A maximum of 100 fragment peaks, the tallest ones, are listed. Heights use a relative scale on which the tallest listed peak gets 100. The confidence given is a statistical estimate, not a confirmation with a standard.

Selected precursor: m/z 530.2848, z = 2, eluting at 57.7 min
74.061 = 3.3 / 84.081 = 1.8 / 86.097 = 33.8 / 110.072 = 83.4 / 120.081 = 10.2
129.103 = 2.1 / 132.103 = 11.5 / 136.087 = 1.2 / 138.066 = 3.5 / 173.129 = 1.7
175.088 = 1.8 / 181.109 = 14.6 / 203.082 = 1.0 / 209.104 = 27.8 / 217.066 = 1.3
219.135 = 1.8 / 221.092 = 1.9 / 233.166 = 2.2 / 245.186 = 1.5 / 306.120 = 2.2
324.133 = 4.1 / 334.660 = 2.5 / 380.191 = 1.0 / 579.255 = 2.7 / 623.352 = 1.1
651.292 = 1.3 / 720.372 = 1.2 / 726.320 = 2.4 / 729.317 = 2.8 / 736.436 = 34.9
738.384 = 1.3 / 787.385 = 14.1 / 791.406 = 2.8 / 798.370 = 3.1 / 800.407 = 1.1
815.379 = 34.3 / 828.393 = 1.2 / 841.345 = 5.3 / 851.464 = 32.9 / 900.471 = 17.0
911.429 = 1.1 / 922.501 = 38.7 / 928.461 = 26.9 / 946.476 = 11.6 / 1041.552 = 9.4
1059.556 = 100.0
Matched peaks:
74.061: immonium T
86.097: immonium L/I
110.072: immonium H
120.081: immonium F
132.103: y_1
181.109: a_2
209.104: b_2
245.186: y_2
306.120: b_3-H2O
324.133: b_3
334.660: b_6^2
651.292: b_6-NH3
736.436: y_6
787.385: a_7
815.379: b_7
851.464: y_7
900.471: a_8
911.429: b_8-NH3
922.501: y_8
928.461: b_8
1059.556: prec
Matches: {"HADTRSFIL": "99%"}
Molecular formula: C47H74N14O14; Cleavages seen: 6 of 8; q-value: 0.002; Stretches of unproven order: T4-S6

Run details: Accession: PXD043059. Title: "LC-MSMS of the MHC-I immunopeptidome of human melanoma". Sample origin: Homo sapiens. The study maps the MHC class I immunopeptidome of human melanoma to identify tumor antigens for immunotherapy. HLA class I-bound peptides were immunopurified and sequenced by LC-MS/MS, and the peptides were identified against sample-specific databases built from RNA-sequencing. The deposited runs come from several melanoma samples (cell lines or tumor tissues), each injected once or twice, with no treatment groups. These peptides were analyzed without prior protease digestion. Instrument | orbitrap.